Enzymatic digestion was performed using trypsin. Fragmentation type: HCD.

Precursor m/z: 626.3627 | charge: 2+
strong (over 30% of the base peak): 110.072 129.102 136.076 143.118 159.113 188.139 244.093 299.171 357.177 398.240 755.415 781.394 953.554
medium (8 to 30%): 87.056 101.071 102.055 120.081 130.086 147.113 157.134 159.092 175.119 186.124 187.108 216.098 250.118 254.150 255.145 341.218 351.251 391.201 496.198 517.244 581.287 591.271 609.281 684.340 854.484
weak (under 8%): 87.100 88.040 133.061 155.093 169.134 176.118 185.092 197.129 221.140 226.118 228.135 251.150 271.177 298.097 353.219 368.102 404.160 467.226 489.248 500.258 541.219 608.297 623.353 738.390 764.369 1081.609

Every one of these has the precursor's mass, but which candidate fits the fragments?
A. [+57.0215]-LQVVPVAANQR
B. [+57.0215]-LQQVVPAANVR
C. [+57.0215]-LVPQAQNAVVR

Best fit: A
b and y ions matched in the spectrum: 7 for A, 4 for B and 2 for C.

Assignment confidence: 90%
Peak identities: y(7) at 755.415; a(1) at 143.118; b(2) at 299.171; b(3) at 398.240; y(9) at 953.554; y(8) at 854.484; y(1) at 175.119; immonium Q at 101.071; immonium N at 87.056; a(2) at 271.177; y(10) at 1081.609; y(7)-NH3 at 738.390